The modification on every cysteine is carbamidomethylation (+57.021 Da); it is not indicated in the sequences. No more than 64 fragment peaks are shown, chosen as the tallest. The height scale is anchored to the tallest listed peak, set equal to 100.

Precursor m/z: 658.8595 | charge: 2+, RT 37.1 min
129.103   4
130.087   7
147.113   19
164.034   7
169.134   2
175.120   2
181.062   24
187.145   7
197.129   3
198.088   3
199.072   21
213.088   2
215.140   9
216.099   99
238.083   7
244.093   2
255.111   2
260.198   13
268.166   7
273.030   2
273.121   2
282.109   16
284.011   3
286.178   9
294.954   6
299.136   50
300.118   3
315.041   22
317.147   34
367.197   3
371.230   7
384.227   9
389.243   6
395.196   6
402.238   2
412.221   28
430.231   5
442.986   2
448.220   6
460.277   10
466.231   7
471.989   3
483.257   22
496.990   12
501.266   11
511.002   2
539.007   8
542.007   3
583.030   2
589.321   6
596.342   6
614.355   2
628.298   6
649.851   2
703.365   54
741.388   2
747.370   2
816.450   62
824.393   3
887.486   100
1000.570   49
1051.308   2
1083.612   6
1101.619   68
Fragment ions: y1-18 = 129.103; y1-17 = 130.087; y1 = 147.113; int TL-28 = 187.145; int TL-18 = 197.129; b2-18 = 198.088; b2-17 = 199.072; int TL = 215.140; b2 = 216.099; int NE = 244.093; y2 = 260.198; int TLA-18 = 268.166; int TLA = 286.178; b3-18 = 299.136; b3-17 = 300.118; b3 = 317.147; y3-18 = 371.230; y3 = 389.243; a4 = 402.238; b4-18 = 412.221; b4 = 430.231; y4 = 460.277; b5-18 = 483.257; b5 = 501.266; y5 = 589.321; b6-18 = 596.342; b6 = 614.355; p-18^2 = 649.851; y6 = 703.365; y7 = 816.450; y8 = 887.486; y9 = 1000.570; y10-18 = 1083.612; y10 = 1101.619
Sequences that fit:
1. SQTLAINEAEIK (firm)
Modified residues: none | Elemental formula: C56H97N15O21 | Calculated monoisotopic mass: 1315.6983 Da | Share of listed intensity explained: 81% | Species: Homo sapiens | Order not shown by the fragments: S1-Q2

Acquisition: The specimen is from Homo sapiens. Fragmentation used: HCD.